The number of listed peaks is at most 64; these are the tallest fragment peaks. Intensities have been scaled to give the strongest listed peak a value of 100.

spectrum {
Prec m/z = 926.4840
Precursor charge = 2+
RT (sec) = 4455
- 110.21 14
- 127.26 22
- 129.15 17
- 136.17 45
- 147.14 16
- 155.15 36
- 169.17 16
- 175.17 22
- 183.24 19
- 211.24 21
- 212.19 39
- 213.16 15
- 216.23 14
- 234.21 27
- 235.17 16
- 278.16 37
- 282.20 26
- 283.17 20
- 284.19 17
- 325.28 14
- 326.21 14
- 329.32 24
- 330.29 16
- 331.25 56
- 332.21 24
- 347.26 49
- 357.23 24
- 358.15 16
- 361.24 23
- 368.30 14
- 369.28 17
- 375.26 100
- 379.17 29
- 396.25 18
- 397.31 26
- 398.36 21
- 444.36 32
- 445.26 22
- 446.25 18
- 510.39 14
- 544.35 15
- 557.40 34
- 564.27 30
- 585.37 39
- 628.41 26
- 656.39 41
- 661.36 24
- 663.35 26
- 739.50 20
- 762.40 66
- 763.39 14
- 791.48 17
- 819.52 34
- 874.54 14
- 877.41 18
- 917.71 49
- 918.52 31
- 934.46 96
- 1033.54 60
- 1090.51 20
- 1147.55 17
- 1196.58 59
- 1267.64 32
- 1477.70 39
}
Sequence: [Delta:H(2)C(2)]-KGYPLAYVGDVVGTGSSR - 70%
Explained peaks: {"127.26": "a1", "136.17": "imm(Y)", "155.15": "b1", "175.17": "y1", "212.19": "b2", "347.26": "a3", "357.23": "b3-H2O", "375.26": "b3", "557.40": "a5", "564.27": "y6", "585.37": "b5", "628.41": "a6", "656.39": "b6", "663.35": "y7", "739.50": "y15 2+", "762.40": "y8", "763.39": "y8 iso1", "791.48": "a7", "819.52": "b7", "877.41": "y9", "917.71": "p-H2O 2+", "934.46": "y10", "1033.54": "y11", "1090.51": "b10", "1196.58": "y12", "1267.64": "y13", "1477.70": "y15"}

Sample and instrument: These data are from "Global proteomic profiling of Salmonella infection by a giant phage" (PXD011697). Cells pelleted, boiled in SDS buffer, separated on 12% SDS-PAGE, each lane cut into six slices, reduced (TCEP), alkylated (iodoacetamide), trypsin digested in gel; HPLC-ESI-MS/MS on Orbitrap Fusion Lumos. Sample conditions: organism: Salmonella enterica serovar Typhimurium; material: cells; medium: M9CA medium with glucose. The protease here was trypsin. The peptides were measured on Orbitrap Fusion Lumos. Fragments were measured at unit resolution, so match them within 0.5 m/z.